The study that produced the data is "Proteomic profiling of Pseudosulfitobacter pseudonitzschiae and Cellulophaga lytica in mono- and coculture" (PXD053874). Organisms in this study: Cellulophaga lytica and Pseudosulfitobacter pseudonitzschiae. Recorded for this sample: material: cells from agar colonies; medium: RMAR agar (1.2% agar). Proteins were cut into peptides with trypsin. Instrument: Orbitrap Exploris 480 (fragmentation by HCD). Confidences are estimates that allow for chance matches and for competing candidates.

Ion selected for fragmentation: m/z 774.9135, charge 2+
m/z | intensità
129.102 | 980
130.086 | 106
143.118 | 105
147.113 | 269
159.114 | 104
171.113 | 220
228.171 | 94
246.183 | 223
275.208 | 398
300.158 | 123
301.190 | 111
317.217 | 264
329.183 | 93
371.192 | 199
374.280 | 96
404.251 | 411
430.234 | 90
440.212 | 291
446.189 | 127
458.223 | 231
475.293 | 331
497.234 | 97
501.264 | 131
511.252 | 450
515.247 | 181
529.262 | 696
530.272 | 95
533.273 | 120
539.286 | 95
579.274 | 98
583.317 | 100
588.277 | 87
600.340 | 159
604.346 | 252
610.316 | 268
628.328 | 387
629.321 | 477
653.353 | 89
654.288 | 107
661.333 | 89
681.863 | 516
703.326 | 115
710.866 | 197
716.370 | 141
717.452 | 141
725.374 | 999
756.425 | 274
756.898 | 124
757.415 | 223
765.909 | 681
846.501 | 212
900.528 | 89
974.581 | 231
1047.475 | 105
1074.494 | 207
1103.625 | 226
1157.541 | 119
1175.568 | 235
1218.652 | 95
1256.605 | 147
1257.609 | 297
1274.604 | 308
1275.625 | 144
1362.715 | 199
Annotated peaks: 147.113 = y(1)+ | 275.208 = y(2)+ | 374.280 = y(3)+ | 717.452 = y(6)+ | 846.501 = y(7)+ | 974.581 = y(8)+ | 1103.625 = y(9)+ | 1218.652 = y(10)+ | 653.353 = y(11)++ | 1362.715 = y(12)+ | 681.863 = y(12)++ | 725.374 = y(13)++ | 446.189 = b(5)+ | 703.326 = b(7)+ | 1074.494 = b(10)+ | 588.277 = b(11)++ | 1274.604 = b(12)+ | 129.102 = y(1)-H2O+ | 130.086 = y(1)-NH3+ | 716.370 = y(13)-H2O++ | 1157.541 = b(11)-H2O+ | 579.274 = b(11)-H2O++ | 1256.605 = b(12)-H2O+ | 1257.609 = b(12)-NH3+ | 159.114 = a(2)+ | 765.909 = p-H2O++ | 228.171 = internal-VK
Top candidate: VSGSDEKELETVKK [99%]
Monoisotopic mass: 1547.8043 Da; Protein match: DUF2853 domain-containing protein (Celly_2687, F0RAE1); Position in protein: 47-60; Protein's organism: Cellulophaga lytica; Measured neutral mass: 1547.812 Da; Stretches of unproven order: L9-E10